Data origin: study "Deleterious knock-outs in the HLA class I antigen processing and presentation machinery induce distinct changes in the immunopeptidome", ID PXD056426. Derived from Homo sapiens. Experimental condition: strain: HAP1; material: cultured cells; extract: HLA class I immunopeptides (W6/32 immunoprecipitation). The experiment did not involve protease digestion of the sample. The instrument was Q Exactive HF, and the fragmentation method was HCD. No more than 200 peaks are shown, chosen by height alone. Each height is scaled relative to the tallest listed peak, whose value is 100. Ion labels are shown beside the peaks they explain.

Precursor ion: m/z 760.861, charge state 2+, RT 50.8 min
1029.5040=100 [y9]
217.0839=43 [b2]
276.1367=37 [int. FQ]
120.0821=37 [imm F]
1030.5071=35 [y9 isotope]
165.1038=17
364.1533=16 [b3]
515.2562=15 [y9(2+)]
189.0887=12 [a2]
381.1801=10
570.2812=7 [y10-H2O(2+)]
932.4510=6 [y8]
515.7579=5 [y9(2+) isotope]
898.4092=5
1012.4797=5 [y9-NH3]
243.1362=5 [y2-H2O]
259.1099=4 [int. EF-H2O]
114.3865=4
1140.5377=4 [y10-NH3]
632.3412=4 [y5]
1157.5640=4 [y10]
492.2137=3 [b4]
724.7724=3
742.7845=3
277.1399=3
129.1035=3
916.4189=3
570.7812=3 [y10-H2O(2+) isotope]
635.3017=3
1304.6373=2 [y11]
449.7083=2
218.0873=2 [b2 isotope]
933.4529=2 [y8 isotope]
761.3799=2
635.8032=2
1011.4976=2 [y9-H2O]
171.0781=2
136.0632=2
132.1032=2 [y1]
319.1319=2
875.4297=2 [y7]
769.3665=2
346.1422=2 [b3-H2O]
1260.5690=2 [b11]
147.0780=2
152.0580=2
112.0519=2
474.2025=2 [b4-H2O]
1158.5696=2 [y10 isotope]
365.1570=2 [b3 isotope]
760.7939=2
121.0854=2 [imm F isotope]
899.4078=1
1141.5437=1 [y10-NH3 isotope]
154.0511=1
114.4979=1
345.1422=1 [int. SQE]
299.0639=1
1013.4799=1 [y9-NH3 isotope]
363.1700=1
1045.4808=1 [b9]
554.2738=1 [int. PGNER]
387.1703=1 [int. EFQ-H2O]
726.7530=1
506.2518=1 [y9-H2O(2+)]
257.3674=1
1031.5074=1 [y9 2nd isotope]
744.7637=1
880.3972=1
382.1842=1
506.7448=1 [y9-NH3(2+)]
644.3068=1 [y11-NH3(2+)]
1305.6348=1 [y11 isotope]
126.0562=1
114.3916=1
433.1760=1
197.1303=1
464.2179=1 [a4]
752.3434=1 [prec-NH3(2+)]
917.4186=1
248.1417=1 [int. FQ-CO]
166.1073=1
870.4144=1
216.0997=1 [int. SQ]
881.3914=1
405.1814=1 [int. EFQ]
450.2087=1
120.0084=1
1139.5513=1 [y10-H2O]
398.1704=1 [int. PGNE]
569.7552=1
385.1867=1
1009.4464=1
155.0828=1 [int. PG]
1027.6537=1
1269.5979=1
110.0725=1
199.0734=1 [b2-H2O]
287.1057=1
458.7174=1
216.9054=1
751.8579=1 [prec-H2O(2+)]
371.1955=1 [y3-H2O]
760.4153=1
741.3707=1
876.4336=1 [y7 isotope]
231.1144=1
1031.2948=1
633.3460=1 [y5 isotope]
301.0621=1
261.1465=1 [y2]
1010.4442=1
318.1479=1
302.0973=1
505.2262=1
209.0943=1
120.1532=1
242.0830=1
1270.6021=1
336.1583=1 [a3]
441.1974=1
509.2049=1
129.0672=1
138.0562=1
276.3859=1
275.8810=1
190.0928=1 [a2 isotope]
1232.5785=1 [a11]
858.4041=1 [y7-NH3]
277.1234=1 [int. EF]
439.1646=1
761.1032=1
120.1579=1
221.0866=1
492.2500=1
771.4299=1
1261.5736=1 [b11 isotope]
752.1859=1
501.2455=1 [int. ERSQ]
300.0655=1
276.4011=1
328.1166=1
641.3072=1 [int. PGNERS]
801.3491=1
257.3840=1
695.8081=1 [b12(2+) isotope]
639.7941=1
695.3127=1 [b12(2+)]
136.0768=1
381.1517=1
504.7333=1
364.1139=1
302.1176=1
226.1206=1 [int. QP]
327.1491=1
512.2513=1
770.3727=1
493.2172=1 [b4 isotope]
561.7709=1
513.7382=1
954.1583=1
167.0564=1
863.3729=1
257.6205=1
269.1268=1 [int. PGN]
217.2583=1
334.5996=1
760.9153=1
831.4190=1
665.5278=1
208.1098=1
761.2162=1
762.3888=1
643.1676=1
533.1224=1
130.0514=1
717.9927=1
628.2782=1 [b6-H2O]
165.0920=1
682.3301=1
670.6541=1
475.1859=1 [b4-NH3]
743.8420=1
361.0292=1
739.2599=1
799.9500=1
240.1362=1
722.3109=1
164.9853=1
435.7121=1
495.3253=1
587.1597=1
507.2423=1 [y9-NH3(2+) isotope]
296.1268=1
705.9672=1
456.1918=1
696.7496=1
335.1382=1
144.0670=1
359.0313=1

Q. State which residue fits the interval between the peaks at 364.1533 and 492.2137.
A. The gap is 128.0604, which matches glutamine (Q), residue mass 128.0586.

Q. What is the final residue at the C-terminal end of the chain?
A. The residue is leucine or isoleucine (L/I).

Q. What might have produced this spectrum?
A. SEFQPGNERSQEL
ID confidence: 0.99

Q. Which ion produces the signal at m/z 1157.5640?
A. m/z 1157.5640 represents y10, namely the last 10 residues (QPGNERSQEL), charge 1+.

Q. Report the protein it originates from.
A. Nuclear receptor corepressor 2 (NCOR2, Q9Y618), residues 70 to 82.

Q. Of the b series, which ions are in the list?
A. b2, b3, b4, b9, b11 and b12.